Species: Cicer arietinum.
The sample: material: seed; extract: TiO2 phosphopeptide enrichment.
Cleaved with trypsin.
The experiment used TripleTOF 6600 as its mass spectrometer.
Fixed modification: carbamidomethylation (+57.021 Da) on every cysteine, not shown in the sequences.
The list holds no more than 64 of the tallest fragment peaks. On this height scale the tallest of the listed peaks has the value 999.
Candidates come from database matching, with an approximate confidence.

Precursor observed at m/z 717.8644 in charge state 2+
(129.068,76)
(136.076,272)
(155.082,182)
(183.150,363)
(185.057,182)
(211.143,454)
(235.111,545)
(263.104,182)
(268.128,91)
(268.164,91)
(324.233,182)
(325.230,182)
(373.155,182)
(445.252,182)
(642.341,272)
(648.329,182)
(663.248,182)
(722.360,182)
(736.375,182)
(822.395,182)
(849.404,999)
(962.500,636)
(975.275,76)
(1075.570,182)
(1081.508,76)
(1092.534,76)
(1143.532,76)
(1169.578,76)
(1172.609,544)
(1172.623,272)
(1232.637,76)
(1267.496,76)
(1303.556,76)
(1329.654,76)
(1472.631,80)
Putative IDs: {"DFPLLNSVSESAR": "90%"}
Formula: C62H99N17O22; Theoretical neutral mass: 1433.7151 Da; Precursor mass error: -0.6 ppm; Share of listed intensity explained: 23%; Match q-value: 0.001; Neutral mass: 1433.714 Da
Assigned peaks: {"y8": 849.404, "y11": 1172.623, "b2": 263.104, "y6": 648.329, "y10": 1075.570}